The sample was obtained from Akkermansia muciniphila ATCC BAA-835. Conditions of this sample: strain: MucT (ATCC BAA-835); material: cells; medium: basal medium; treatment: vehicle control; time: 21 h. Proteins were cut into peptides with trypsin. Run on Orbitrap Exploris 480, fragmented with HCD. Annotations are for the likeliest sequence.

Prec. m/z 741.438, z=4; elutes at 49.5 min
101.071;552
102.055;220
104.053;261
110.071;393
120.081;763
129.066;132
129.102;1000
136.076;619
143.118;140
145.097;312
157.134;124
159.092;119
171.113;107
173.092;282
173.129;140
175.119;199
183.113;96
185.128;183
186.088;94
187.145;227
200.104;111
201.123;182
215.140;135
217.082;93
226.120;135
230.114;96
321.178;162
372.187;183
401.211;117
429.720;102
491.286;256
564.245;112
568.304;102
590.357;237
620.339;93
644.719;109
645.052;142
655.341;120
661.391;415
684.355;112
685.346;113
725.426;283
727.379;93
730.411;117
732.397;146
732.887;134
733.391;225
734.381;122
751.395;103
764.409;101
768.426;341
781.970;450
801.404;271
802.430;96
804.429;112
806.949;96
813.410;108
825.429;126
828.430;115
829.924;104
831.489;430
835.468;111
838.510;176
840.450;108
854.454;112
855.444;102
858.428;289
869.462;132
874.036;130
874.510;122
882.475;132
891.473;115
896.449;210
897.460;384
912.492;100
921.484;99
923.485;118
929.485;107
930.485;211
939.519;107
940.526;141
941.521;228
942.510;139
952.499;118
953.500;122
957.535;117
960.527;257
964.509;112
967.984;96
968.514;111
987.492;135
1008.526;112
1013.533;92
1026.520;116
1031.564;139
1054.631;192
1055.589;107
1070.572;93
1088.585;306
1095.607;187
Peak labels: 321.178 [y3 +SSK] | 491.286 [y5 +GL] | 590.357 [y6 +V] | 661.391 [y7 +A] | 831.489 [y9 +GI] | 960.527 [y10 +E] | 1031.564 [y11 +A] | 1088.585 [y12 +G] | 372.187 [b3 +NKE] | 568.304 [b5 +PV] | 655.341 [b6 +S] | 768.426 [b7 +L] | 725.426 [b13^2] | 781.970 [b14^2 +L] | 838.510 [b15^2 +L] | 874.036 [b16^2 +A] | 644.719 [b18^3 +QG] | 730.411 [b21^3 +AEG] | 939.519 [b28^3] | 129.102 [y1-18] | 942.510 [y10-18] | 1070.572 [y12-18] | 226.120 [b2-17] | 751.395 [b7-17] | 101.071 [imm Q] | 102.055 [imm E] | 120.081 [imm F] | 645.052 [b18^3 iso1]
Suggested sequence: NKEPVSLPVKFPLLLAQGAEGIAVGLSSK, 90%
Formula: C136H228N34O39
Share of listed intensity explained: 40%